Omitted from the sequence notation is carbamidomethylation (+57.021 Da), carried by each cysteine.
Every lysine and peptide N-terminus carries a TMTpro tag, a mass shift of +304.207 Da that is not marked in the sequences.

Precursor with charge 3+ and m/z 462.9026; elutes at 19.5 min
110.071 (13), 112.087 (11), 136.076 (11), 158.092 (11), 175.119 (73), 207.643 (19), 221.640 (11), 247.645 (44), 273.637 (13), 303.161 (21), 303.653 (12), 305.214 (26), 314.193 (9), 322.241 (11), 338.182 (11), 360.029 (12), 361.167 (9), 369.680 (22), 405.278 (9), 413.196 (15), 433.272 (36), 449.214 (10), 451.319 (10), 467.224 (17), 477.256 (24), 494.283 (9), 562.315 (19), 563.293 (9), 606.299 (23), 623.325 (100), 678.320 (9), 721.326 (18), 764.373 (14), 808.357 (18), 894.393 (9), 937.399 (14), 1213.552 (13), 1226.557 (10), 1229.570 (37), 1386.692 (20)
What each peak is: y1 = 175.119, y3 = 494.283, y3^2 = 247.645, y4 = 623.325, y5^2 = 369.680, y6^2 = 413.196, b1 = 433.272, b2 = 562.315, b4 = 764.373, y1-NH3 = 158.092, y2-NH3 = 314.193, y3-NH3 = 477.256, y4-NH3 = 606.299, y4-H2O^2 = 303.161, y4-NH3^2 = 303.653, y5-NH3 = 721.326, y5-NH3^2 = 361.167, y6-NH3 = 808.357, y7-NH3 = 937.399, a1 = 405.278, parent = 1386.692, internal-EYR = 449.214, immonium R-NH3 = 112.087, immonium Y = 136.076, whole tag = 305.214
Putative peptide: QESN[Deamidated]EYRR
P(correct): 99%
Monoisotopic mass: 1385.6860 Da
Matched intensity: 74%
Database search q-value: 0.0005
Species: Mus musculus
Observed mass: 1385.686 Da
Residues the ladder does not order: Y6-R7

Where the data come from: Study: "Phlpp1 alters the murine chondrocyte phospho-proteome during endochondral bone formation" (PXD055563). Taxonomy: Mus musculus. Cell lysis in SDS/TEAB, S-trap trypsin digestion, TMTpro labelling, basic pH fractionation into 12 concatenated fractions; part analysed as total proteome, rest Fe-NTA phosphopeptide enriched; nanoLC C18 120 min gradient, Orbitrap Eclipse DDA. Experimental condition: material: chondrocytes; extract: total protein (unenriched); fraction: 06. The protein sample was treated with trypsin for digestion.